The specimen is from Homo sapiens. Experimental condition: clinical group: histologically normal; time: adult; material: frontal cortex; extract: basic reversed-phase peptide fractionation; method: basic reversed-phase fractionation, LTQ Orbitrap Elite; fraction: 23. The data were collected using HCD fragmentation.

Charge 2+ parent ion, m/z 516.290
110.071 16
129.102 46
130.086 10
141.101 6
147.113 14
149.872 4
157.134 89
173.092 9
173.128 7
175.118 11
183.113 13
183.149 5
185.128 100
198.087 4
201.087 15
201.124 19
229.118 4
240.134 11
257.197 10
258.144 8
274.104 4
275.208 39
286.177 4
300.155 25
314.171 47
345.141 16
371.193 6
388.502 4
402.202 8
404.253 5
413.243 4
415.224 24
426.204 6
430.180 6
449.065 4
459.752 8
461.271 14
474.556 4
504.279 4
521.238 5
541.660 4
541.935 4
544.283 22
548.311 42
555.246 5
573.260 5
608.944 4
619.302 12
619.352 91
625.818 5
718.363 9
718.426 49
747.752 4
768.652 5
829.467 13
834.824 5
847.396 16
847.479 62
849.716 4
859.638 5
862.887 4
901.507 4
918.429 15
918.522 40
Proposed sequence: LAEVASGEKK
Chance of being right: 99%
Formula: C44H78N12O16
Intensity explained: 63%
Observed mass: 1030.565 Da
Peak identities: 185.13 -> b2, 619.35 -> y6, 157.13 -> a2, 314.17 -> b3, 129.10 -> y1-H2O, 548.31 -> y5, 275.21 -> y2, 300.16 -> int(AEV), 415.22 -> y8-H2O^2, 201.12 -> int(EV-CO), 345.14 -> int(ASGE), 201.09 -> int(AE), 147.11 -> y1, 461.27 -> y4, 240.13 -> int(EK-H2O), 130.09 -> y1-NH3, 257.20 -> y2-H2O, 173.09 -> int(AE-CO), 459.75 -> y9^2, 402.20 -> int(SGEK), 258.14 -> int(EK), 371.19 -> int(AEVA), 404.25 -> y3, 413.24 -> b4, 286.18 -> a3, 229.12 -> int(EV), 274.10 -> int(SGE)